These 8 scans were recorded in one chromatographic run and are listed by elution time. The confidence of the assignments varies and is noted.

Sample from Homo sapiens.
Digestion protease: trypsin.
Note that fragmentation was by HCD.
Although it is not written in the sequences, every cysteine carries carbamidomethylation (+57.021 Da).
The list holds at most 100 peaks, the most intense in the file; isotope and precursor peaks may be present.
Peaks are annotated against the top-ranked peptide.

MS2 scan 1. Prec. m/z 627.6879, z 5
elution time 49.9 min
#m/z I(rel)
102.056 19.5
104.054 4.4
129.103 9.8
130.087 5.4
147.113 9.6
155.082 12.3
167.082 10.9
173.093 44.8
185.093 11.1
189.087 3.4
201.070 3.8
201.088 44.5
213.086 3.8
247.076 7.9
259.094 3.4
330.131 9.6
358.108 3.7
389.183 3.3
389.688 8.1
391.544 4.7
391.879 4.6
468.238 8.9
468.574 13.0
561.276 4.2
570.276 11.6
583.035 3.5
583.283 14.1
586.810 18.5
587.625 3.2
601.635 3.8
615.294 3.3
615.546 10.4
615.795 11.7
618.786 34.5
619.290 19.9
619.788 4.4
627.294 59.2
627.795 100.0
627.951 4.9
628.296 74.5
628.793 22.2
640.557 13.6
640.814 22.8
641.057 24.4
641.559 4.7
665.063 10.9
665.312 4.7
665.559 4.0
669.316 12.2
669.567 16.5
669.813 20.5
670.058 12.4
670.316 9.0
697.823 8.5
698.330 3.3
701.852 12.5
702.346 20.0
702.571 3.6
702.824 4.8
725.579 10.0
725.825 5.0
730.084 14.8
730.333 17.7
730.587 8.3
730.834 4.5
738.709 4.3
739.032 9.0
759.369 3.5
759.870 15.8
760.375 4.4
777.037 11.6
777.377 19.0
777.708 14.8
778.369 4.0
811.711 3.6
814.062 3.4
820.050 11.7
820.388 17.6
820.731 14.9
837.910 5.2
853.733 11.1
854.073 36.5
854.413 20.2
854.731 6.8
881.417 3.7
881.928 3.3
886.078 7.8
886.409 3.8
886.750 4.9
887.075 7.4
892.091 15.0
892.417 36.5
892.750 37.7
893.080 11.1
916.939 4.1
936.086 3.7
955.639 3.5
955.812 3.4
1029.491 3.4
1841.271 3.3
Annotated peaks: y1+ = 147.113, y11++ = 586.810, y11+++ = 391.544, y13++ = 701.852, y13+++ = 468.238, y14++ = 759.369, y17+++ = 587.625, y20++ = 1029.491, y21+++ = 738.709, y22+++ = 777.037, y23+++ = 820.050, y24+++ = 853.733, y25+++ = 892.091, b2+ = 201.088, b3+ = 330.131, y1-H2O+ = 129.103, y1-NH3+ = 130.087, a2+ = 173.093, imm(E) = 102.056, imm(M) = 104.054, y11+++ M+1 = 391.879, y13+++ M+1 = 468.574, y22+++ M+1 = 777.377, y22+++ M+2 = 777.708, y23+++ M+1 = 820.388
Leading candidate: AEEMDTEDRPEASGVDTEPRSGGREANTK [confident, 99%]
Chemical formula: C123H200N40O54S
Precursor error: +5.6 ppm
Order not fixed by the main ion series: A1-E2, P10-A12, S13-V15, T17-E18, P19-T28

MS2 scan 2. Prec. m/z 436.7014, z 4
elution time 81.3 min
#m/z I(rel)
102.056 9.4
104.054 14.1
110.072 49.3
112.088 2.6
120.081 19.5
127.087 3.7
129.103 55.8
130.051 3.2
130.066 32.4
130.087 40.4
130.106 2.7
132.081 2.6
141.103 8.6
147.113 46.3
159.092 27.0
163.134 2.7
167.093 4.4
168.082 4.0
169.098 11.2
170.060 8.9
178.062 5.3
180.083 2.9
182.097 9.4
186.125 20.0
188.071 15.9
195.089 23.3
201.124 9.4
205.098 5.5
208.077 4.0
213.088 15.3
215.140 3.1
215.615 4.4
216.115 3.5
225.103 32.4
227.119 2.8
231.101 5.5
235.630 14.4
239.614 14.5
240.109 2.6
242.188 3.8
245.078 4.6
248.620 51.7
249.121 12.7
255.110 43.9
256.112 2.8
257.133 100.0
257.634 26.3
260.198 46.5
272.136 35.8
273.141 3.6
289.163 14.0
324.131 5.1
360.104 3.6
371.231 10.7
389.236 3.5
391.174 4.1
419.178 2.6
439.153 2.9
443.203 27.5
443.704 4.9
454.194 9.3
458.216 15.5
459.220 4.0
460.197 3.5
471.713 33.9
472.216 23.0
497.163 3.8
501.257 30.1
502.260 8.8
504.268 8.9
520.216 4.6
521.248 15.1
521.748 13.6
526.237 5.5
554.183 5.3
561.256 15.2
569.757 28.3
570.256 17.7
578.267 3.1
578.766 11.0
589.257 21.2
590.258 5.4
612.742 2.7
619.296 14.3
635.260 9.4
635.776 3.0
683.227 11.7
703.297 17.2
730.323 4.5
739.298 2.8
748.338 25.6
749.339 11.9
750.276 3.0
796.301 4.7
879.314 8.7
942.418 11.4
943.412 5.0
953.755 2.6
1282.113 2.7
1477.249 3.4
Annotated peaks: y1+ = 147.113, y2+ = 260.198, y3+ = 389.236, y4+ = 504.268, y5+ = 619.296, y6+ = 748.338, y7++ = 443.203, y8+ = 942.418, y8++ = 471.713, y9++ = 521.248, y10++ = 578.267, b2+ = 272.136, b3+ = 458.216, b4+ = 589.257, b5+ = 703.297, y1-H2O+ = 129.103, y1-NH3+ = 130.087, y2-H2O+ = 242.188, y3-H2O+ = 371.231, y6-H2O+ = 730.323, y10-NH3++ = 569.757, b2-NH3+ = 255.110, int GH-CO = 167.093, int GH = 195.089, int ED = 245.078, int GHE = 324.131, int EDD = 360.104, int HEDD = 497.163, imm(E) = 102.056, imm(M) = 104.054, imm(H) = 110.072, imm(R-NH3) = 112.088, imm(W) = 159.092, b2-NH3+ M+1 = 256.112, b2+ M+1 = 273.141, y7++ M+1 = 443.704, b3+ M+1 = 459.220, y8++ M+1 = 472.216, y9++ M+1 = 521.748, y10-NH3++ M+1 = 570.256, b4+ M+1 = 590.258, y6+ M+1 = 749.339
Leading candidate: DRWMNVGHEDDELK [confident, 99%]
Chemical formula: C73H110N22O26S
Precursor error: +4.7 ppm
Order not fixed by the main ion series: D1-R2

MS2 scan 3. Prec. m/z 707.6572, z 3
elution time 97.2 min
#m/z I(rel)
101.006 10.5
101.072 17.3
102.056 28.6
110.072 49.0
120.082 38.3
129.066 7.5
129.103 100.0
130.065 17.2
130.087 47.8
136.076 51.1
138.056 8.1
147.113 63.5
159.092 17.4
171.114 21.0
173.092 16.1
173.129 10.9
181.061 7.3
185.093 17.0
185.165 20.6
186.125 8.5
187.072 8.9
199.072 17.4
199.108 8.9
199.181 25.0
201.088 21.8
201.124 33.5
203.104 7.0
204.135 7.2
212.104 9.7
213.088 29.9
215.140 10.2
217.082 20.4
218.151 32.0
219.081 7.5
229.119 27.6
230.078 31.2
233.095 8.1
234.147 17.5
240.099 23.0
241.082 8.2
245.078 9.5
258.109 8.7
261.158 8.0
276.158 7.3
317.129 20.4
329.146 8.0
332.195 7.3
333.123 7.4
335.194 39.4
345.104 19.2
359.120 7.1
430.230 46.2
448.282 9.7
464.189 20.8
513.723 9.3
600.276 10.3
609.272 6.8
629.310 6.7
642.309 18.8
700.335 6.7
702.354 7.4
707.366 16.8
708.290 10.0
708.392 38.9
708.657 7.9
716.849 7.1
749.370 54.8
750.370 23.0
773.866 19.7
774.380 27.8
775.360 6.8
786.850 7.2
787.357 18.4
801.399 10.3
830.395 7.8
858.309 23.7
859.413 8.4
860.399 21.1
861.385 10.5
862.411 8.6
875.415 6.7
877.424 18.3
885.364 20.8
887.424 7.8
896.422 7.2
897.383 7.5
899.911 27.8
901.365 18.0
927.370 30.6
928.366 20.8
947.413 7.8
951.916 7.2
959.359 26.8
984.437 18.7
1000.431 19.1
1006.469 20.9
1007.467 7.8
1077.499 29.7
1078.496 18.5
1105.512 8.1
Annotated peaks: y1+ = 147.113, y2+ = 234.147, y3+ = 335.194, y4+ = 448.282, y7+ = 749.370, y8+ = 877.424, y9+ = 1006.469, y10+ = 1077.499, b2+ = 230.078, b3+ = 359.120, y1-H2O+ = 129.103, y1-NH3+ = 130.087, y3-H2O++ = 159.092, y8-H2O+ = 859.413, y8-NH3+ = 860.399, y14-NH3++ = 716.849, b9-H2O+ = 927.370, int AEQ = 329.146, imm(Q) = 101.072, imm(E) = 102.056, y7+ M+1 = 750.370, b9-H2O+ M+1 = 928.366, y9+ M+1 = 1007.467, y10+ M+1 = 1078.496
Leading candidate: N(deam)NEESPTATVAEQGEDITSK [possible, 55%]; or NN(deam)EESPTATVAEQGEDITSK [possible, 45%]

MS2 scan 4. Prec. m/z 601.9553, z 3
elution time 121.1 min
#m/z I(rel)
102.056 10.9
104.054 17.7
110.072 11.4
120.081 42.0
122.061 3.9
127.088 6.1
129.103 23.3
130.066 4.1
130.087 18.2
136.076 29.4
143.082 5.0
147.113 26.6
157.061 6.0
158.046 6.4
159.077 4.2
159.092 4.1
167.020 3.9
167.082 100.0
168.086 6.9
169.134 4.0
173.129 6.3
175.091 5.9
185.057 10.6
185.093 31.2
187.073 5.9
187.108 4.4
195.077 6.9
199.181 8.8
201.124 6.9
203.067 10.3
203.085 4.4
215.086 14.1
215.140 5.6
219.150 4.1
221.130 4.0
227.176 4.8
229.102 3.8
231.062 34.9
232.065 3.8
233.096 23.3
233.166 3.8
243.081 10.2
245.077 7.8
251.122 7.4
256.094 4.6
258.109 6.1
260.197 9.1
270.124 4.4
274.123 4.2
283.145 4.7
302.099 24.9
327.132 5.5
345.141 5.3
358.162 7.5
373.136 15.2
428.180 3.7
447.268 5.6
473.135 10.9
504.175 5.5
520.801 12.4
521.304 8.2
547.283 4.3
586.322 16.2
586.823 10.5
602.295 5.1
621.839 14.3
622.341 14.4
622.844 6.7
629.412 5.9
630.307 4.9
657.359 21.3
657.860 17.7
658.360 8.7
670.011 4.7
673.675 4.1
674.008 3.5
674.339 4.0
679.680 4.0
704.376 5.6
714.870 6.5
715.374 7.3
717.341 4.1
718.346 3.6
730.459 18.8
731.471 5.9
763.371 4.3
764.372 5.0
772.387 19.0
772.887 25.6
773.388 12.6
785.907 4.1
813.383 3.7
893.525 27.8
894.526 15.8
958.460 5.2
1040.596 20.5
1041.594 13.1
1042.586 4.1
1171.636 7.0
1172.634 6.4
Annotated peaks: y1+ = 147.113, y2+ = 260.197, y5+ = 629.412, y6+ = 730.459, y7+ = 893.525, y7++ = 447.268, y8+ = 1040.596, y8++ = 520.801, y9+ = 1171.636, y9++ = 586.322, y10++ = 621.839, y11++ = 657.359, y12++ = 714.870, y13++ = 772.387, y1-H2O+ = 129.103, y1-NH3+ = 130.087, b2-H2O+ = 243.081, b4-H2O+ = 473.135, a1+ = 102.056, a2+ = 233.096, int DAA = 258.109, int AAM = 274.123, int N(deam)DA = 302.099, int N(deam)DAA = 373.136, imm(M) = 104.054, imm(F) = 120.081, imm(Y) = 136.076, y8++ M+1 = 521.304, y9++ M+1 = 586.823, y10++ M+1 = 622.341, y10++ M+2 = 622.844, y11++ M+1 = 657.860, y11++ M+2 = 658.360, y12++ M+1 = 715.374, y13++ M+1 = 772.887, y13++ M+2 = 773.388, y7+ M+1 = 894.526, y8+ M+1 = 1041.594, y9+ M+1 = 1172.634
Leading candidate: EMN(deam)DAAMFYTNRVLK [confident, 99%]
Chemical formula: C78H122N20O25S2
Precursor error: +6.1 ppm
Order not fixed by the main ion series: E1-M2, N11-V13

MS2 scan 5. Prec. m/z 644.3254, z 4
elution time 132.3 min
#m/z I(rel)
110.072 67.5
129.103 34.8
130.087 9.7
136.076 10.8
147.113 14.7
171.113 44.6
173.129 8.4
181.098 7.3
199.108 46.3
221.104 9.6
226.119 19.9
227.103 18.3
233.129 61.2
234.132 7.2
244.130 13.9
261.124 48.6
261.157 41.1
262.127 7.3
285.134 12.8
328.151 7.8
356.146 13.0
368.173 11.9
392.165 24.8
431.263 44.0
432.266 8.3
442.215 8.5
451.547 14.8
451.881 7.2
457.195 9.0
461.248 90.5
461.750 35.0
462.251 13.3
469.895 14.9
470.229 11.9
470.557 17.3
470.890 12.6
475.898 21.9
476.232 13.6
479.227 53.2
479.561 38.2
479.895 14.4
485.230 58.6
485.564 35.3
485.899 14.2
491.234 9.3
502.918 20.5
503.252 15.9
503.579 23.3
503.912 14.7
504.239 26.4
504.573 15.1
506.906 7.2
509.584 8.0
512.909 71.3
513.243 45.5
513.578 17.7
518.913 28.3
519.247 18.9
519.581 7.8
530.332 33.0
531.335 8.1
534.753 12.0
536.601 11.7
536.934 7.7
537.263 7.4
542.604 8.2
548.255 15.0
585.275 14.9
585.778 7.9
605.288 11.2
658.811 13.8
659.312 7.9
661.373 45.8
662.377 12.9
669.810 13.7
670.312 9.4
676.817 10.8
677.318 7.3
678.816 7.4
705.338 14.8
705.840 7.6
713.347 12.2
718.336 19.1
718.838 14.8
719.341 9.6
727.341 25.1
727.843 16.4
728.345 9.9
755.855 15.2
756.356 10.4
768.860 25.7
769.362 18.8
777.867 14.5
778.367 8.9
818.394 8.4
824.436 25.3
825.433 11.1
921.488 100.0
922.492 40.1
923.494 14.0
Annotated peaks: y1+ = 147.113, y2+ = 261.157, y4+ = 431.263, y5+ = 530.332, y6+ = 661.373, y7+ = 824.436, y8+ = 921.488, y8++ = 461.248, b2+ = 199.108, b3+ = 328.151, b4+ = 457.195, b10++ = 585.275, b11++ = 658.811, b12++ = 727.341, b12+++ = 485.230, b13++ = 777.867, b13+++ = 518.913, y1-H2O+ = 129.103, y1-NH3+ = 130.087, y2-NH3+ = 244.130, b2-H2O+ = 181.098, b12-H2O++ = 718.336, b13-H2O++ = 768.860, b14-H2O++ = 818.394, a2+ = 171.113, int PE = 227.103, int PY-CO = 233.129, int PY = 261.124, int FH = 285.134, int PEE = 356.146, int PYM = 392.165, int VPYM = 491.234, int PYMVG = 548.255, imm(H) = 110.072, imm(Y) = 136.076, int PY-CO M+1 = 234.132, int PY M+1 = 262.127, y4+ M+1 = 432.266, y8++ M+1 = 461.750, y8++ M+2 = 462.251, b12+++ M+1 = 485.564, b12+++ M+2 = 485.899, b13+++ M+1 = 519.247, b13+++ M+2 = 519.581, y5+ M+1 = 531.335, b10++ M+1 = 585.778, b11++ M+1 = 659.312, y6+ M+1 = 662.377, b12-H2O++ M+1 = 718.838, b12-H2O++ M+2 = 719.341, b12++ M+1 = 727.843, b12++ M+2 = 728.345, b13-H2O++ M+1 = 769.362, b13++ M+1 = 778.367, y7+ M+1 = 825.433, y8+ M+1 = 922.492, y8+ M+2 = 923.494
Leading candidate: TPEELQAERN(deam)FHTVPYMVGINK [possible, 60%]; or TPEELQ(deam)AERNFHTVPYMVGINK [unlikely, 35%]

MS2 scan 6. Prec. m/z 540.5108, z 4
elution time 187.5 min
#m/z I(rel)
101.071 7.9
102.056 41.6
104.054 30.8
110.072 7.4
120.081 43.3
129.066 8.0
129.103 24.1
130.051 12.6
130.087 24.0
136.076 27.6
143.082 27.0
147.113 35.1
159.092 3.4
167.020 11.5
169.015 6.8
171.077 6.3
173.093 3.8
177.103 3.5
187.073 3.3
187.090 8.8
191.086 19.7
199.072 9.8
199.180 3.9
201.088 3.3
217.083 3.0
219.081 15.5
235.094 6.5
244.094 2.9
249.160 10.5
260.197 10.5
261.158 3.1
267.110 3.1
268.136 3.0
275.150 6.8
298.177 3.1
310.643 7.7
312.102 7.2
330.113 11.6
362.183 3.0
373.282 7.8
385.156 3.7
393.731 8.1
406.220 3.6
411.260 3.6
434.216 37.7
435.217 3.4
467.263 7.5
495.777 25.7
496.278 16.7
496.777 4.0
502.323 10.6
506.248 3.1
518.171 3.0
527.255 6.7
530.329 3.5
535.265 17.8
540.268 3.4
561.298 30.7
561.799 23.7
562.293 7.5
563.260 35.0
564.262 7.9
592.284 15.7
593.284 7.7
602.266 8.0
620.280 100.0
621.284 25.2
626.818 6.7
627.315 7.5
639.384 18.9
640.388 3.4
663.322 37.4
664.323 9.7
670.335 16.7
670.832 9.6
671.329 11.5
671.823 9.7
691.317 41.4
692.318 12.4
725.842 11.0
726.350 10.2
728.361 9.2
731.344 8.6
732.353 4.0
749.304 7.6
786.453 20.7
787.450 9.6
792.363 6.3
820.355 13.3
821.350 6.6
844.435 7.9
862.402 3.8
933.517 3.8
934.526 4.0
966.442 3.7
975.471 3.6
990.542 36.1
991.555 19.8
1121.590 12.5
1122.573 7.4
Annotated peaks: y1+ = 147.113, y2+ = 260.197, y3+ = 373.282, y4+ = 502.323, y5+ = 639.384, y6+ = 786.453, y6++ = 393.731, y7+ = 933.517, y7++ = 467.263, y8+ = 990.542, y8++ = 495.777, y9+ = 1121.590, y9++ = 561.298, y10++ = 626.818, y11++ = 670.335, b4+ = 434.216, b5+ = 563.260, b6+ = 620.280, b6++ = 310.643, b7+ = 691.317, b8+ = 820.355, y1-H2O+ = 129.103, y1-NH3+ = 130.087, y12-H2O++ = 725.842, b6-H2O+ = 602.266, a4+ = 406.220, a5+ = 535.265, a6+ = 592.284, a7+ = 663.322, a8+ = 792.363, int GA-CO = 101.071, int GA = 129.066, int AE-CO = 173.093, int GE = 187.073, int SM-CO = 191.086, int ES-H2O = 199.072, int AE = 201.088, int ES = 217.083, int SM = 219.081, int GGE = 244.094, int HE = 267.110, imm(E) = 102.056, imm(M) = 104.054, imm(H) = 110.072, imm(F) = 120.081, imm(Y) = 136.076, b4+ M+1 = 435.217, y8++ M+1 = 496.278, y8++ M+2 = 496.777, y9++ M+1 = 561.799, b5+ M+1 = 564.262, a6+ M+1 = 593.284, b6+ M+1 = 621.284, y10++ M+1 = 627.315, y5+ M+1 = 640.388, a7+ M+1 = 664.323, y11++ M+1 = 670.832, y11++ M+2 = 671.329, b7+ M+1 = 692.318, y6+ M+1 = 787.450, y7+ M+1 = 934.526
Leading candidate: RYGGEGAESMMGFFHELLK [confident, 99%]
Chemical formula: C96H143N25O28S2
Precursor error: +7.6 ppm
Order not fixed by the main ion series: R1-G4

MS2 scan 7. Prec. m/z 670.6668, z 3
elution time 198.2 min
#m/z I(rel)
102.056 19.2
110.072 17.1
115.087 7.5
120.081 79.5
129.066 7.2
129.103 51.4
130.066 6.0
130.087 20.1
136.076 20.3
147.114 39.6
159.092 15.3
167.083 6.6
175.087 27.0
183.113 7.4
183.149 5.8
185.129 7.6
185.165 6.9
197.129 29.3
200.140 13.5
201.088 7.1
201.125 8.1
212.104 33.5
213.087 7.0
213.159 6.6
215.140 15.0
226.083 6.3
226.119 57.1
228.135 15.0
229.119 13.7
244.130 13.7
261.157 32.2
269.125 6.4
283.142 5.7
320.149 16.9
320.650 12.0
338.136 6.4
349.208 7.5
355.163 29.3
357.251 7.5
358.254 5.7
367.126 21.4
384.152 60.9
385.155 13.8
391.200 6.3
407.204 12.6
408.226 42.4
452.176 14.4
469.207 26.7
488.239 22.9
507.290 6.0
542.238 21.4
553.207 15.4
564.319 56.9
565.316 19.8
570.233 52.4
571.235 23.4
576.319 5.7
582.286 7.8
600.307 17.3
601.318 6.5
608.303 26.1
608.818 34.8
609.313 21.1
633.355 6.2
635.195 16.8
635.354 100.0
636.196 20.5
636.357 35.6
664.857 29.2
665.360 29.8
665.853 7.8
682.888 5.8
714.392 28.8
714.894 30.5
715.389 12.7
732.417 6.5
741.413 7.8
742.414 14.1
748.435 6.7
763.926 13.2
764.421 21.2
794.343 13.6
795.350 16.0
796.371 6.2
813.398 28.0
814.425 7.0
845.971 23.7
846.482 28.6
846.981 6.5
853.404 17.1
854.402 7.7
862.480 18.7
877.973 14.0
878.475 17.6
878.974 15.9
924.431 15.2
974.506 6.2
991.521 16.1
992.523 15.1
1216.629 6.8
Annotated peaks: y1+ = 147.114, y2+ = 261.157, y3+ = 408.226, y4+ = 507.290, y5+ = 564.319, y6+ = 635.354, y7+ = 748.435, y8+ = 862.480, y9+ = 991.521, y11+ = 1216.629, y11++ = 608.818, b7+ = 794.343, y1-H2O+ = 129.103, y1-NH3+ = 130.087, y2-NH3+ = 244.130, y3-NH3+ = 391.200, y9-NH3+ = 974.506, y11-NH3++ = 600.307, a2+ = 197.129, int AGV = 228.135, int PNG = 269.125, int PQE = 355.163, int PNGD = 384.152, int PQEN = 469.207, int PNGDW = 570.233, int PQENI = 582.286, imm(E) = 102.056, imm(F) = 120.081, imm(W) = 159.092, int PNGD M+1 = 385.155, int PNGDW M+1 = 571.235, y6+ M+1 = 636.357, y9+ M+1 = 992.523
Leading candidate: (pyro)-QLPNGDWPQENIAGVFNK [confident, 99%]
Chemical formula: C91H132N24O28
Precursor error: +7.1 ppm
Order not fixed by the main ion series: Q1-W7, P8-Q9

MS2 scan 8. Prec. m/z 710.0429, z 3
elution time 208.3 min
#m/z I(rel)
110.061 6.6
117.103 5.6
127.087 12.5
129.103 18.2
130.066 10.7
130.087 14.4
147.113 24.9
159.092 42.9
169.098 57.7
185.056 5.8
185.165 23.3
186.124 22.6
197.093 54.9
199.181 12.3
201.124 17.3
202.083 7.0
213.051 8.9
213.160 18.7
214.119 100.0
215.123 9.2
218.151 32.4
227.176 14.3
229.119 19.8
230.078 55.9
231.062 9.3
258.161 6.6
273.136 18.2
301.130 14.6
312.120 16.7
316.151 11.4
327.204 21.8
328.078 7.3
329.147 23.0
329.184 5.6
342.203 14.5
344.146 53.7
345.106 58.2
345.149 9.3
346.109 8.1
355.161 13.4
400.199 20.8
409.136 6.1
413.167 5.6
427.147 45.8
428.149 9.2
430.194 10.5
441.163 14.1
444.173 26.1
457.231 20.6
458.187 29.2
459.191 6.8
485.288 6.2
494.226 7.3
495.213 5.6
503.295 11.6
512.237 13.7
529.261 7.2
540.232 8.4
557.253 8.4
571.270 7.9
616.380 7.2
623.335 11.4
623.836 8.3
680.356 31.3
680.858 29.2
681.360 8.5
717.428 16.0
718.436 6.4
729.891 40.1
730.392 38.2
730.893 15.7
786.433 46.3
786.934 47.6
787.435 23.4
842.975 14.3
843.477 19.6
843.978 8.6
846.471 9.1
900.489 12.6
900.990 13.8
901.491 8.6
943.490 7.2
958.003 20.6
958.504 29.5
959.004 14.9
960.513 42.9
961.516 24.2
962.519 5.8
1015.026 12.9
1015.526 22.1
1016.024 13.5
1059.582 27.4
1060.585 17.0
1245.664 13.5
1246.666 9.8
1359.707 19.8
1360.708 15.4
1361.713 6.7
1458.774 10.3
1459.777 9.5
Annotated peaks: y1+ = 147.113, y2+ = 218.151, y4+ = 503.295, y5+ = 616.380, y6+ = 717.428, y7+ = 846.471, y8+ = 960.513, y9+ = 1059.582, y10+ = 1245.664, y10++ = 623.335, y11+ = 1359.707, y11++ = 680.356, y12+ = 1458.774, y12++ = 729.891, y13++ = 786.433, y14++ = 842.975, y15++ = 900.489, y16++ = 958.003, y17++ = 1015.026, b2+ = 214.119, b3+ = 329.147, b4+ = 444.173, b5+ = 557.253, y1-H2O+ = 129.103, y1-NH3+ = 130.087, y2-NH3+ = 201.124, y3-H2O+ = 329.184, y4-H2O+ = 485.288, y8-NH3+ = 943.490, b2-NH3+ = 197.093, b3-NH3+ = 312.120, b4-NH3+ = 427.147, b5-NH3+ = 540.232, a2+ = 186.124, a5+ = 529.261, int IV-CO = 185.165, int II-CO = 199.181, int ND-CO = 202.083, int IV = 213.160, int II = 227.176, int DI = 229.119, int ND = 230.078, int DD = 231.062, int NW-CO = 273.136, int NW = 301.130, int IVN = 327.204, int DII = 342.203, int DDI = 344.146, int NDD = 345.106, int VNW = 400.199, int DDII = 457.231, int NDDI = 458.187, imm(W) = 159.092, b2+ M+1 = 215.123, int DDI M+1 = 345.149, int NDD M+1 = 346.109, b4-NH3+ M+1 = 428.149, int NDDI M+1 = 459.191, y10++ M+1 = 623.836, y11++ M+1 = 680.858, y11++ M+2 = 681.360, y6+ M+1 = 718.436, y12++ M+1 = 730.392, y12++ M+2 = 730.893, y13++ M+1 = 786.934, y13++ M+2 = 787.435, y14++ M+1 = 843.477, y14++ M+2 = 843.978, y15++ M+1 = 900.990, y15++ M+2 = 901.491, y16++ M+1 = 958.504, y16++ M+2 = 959.004, y8+ M+1 = 961.516, y8+ M+2 = 962.519, y17++ M+1 = 1015.526, y17++ M+2 = 1016.024, y9+ M+1 = 1060.585, y10+ M+1 = 1246.666, y11+ M+1 = 1360.708, y11+ M+2 = 1361.713, y12+ M+1 = 1459.777
Leading candidate: VNDDIIVNWVNETLREAK [confident, 99%]
Chemical formula: C93H150N26O31
Precursor error: +5.1 ppm
Order not fixed by the main ion series: R15-E16